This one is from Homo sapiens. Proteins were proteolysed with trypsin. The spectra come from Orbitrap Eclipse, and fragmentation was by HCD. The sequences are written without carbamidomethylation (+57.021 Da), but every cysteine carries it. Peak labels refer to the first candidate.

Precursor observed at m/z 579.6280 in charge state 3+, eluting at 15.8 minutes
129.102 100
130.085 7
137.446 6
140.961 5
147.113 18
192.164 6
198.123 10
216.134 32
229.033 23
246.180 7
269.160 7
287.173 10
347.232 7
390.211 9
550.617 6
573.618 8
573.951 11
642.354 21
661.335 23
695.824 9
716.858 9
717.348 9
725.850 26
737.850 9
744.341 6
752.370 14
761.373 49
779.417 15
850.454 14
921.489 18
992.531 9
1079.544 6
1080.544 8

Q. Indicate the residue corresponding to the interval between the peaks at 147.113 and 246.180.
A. Delta = 99.067; match: valine (V) (residue mass 99.068).

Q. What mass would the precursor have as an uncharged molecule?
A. From (m/z − 1.00728) × 3 we get 1735.862 Da.

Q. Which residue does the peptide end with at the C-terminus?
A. Lysine, symbol K.

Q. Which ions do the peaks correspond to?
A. 147.113 -> y1 +K | 246.180 -> y2 +V | 347.232 -> y3 +T | 642.354 -> y6 +SAH | 779.417 -> y7 +H | 390.211 -> y7++ | 850.454 -> y8 +A | 921.489 -> y9 +A | 992.531 -> y10 +A | 1079.544 -> y11 +S | 661.335 -> y14++ +GGQ | 725.850 -> y15++ +E | 761.373 -> y16++ +A | 550.617 -> y17+++ +K | 216.134 -> b2 +SK | 287.173 -> b3 +A | 695.824 -> b15++ | 129.102 -> y1-H2O | 130.085 -> y1-NH3 | 716.858 -> y15-H2O++ | 717.348 -> y15-NH3++ | 752.370 -> y16-H2O++ | 198.123 -> b2-H2O | 269.160 -> b3-H2O | 737.850 -> b16-NH3++ | 573.618 -> precursor-H2O+++ | 573.951 -> precursor-NH3+++ | 1080.544 -> y11 isotope

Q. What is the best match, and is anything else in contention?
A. SKAEGGQSAAAHSAHTVK
Posterior probability: 99%